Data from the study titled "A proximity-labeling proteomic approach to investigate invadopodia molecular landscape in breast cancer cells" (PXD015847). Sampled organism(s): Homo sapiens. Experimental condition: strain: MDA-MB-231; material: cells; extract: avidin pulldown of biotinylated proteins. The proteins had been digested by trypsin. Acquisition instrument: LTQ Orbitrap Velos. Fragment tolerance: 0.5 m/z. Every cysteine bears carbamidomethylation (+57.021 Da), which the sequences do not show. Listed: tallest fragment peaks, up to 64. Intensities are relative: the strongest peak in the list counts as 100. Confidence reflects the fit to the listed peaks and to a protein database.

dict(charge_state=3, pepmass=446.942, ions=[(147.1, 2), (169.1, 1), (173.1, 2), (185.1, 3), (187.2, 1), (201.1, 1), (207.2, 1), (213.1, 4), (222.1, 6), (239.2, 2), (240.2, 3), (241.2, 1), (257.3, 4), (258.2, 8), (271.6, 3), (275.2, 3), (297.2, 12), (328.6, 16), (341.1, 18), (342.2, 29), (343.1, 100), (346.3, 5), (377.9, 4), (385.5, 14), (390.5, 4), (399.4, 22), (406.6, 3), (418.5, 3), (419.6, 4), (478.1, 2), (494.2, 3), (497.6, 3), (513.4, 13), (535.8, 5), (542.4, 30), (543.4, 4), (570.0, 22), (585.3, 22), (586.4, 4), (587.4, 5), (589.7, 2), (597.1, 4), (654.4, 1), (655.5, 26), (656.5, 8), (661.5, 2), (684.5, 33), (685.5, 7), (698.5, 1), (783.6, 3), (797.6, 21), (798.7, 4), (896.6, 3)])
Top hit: DRLSLVLVPAQK (prob. 99%)
Molecular formula: C60H107N17O17
Theoretical neutral mass: 1337.8031 Da
Explained intensity: 68%
Protein: CUB domain-containing protein 1 (CDCP1, Q9H5V8)
Residues: 455-466
Neutral mass: 1337.804 Da
Order not shown by the fragments: D1-L3, S4-L5
Interpreted peaks: 257.3 y2-H2O, 258.2 y2-NH3, 275.2 y2, 328.6 y6^2, 343.1 b6^2, 346.3 y3, 377.9 y7^2, 385.5 b3, 399.4 b7^2, 497.6 b9^2, 542.4 y5, 543.4 y5 iso1, 585.3 b5, 586.4 b5 iso1, 597.1 b11^2, 655.5 y6, 656.5 y6 iso1, 684.5 b6, 685.5 b6 iso1, 797.6 b7, 798.7 b7 iso1, 896.6 b8